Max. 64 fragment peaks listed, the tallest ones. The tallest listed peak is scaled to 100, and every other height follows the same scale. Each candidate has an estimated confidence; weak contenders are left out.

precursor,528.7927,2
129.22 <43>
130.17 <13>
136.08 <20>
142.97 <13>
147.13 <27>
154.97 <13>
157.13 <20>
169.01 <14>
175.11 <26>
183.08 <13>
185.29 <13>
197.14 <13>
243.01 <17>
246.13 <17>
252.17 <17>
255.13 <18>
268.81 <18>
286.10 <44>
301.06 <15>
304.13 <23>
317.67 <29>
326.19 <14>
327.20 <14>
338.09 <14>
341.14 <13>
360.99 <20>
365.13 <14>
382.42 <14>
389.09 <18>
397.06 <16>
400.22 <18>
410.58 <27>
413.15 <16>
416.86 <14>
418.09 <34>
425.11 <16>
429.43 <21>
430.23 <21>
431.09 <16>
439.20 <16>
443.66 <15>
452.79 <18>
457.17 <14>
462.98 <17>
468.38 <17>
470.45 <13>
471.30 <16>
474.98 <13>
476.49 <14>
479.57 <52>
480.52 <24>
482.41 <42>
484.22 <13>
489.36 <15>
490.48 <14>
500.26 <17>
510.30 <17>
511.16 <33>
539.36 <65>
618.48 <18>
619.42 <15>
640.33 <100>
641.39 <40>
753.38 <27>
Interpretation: SSEITGPPLR (0.99)
PTMs: none; Precursor error: +9.2 ppm; Share of listed intensity explained: 31%; Bond coverage: 4 of 9; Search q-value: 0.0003; Taxon: Saccharomyces cerevisiae; Observed mass: 1055.571 Da; Residues whose order the peaks leave open: S1-E3, P7-R10
Peak labels: y4+ at 482.41, y5+ at 539.36, y6+ at 640.33, y7+ at 753.38, b3+ at 304.13, b3-H2O+ at 286.10, b5-H2O+ at 500.26, a2+ at 147.13, y1-H2O+ or b2-H2O+ at 157.13, b2+ or y1+ at 175.11, y6+ isotope at 641.39

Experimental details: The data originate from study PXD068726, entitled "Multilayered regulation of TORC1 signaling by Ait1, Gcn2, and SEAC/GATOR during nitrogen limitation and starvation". The biological material was derived from Saccharomyces cerevisiae. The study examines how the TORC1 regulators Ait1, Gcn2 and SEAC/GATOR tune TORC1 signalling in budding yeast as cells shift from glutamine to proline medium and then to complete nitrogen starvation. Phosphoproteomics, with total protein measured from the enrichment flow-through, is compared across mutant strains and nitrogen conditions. Enzymatic digestion was performed using trypsin. The measurements were made on Orbitrap Fusion Lumos. Fragment tolerance: 0.5 m/z.